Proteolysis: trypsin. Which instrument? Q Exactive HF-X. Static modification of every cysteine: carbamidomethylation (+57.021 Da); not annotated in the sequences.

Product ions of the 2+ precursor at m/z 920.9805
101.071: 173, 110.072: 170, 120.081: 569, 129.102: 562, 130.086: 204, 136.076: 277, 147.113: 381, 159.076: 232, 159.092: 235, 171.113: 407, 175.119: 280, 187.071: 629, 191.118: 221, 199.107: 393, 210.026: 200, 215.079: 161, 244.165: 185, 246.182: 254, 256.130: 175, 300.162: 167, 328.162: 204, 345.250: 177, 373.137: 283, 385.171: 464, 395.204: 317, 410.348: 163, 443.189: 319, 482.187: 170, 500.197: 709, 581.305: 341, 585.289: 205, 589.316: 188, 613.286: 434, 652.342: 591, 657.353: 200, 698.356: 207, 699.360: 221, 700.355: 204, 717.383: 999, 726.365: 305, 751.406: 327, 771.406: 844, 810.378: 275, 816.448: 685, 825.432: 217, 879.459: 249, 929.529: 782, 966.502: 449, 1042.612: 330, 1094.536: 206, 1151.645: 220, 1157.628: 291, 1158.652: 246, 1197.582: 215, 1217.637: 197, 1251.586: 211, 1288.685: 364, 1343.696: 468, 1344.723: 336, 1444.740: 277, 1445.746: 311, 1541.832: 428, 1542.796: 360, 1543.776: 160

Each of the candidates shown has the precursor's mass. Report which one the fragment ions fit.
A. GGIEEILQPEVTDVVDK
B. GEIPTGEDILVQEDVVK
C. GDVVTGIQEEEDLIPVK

The peptide is GEIPTGEDILVQEDVVK (B). Series b and y, matched ions: 1 for A, 14 for B and 2 for C.

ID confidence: 0.99
Annotation:
mz,ion
101.071,imm(Q)
129.102,y1-H2O+
130.086,y1-NH3+
147.113,y1+
159.076,a2+
187.071,b2+
246.182,y2+
256.130,int(PTG)
345.250,y3+
373.137,int(QED)
385.171,int(PTGE)
500.197,int(PTGED)
589.316,y5+
613.286,int(PTGEDI)
699.360,y6-H2O+
700.355,y6-NH3+
717.383,y6+
771.406,y14++
816.448,y7+
929.529,y8+
1042.612,y9+
1157.628,y10+
1343.696,y12+
1444.740,y13+
1445.746,y13+ M+1
1541.832,y14+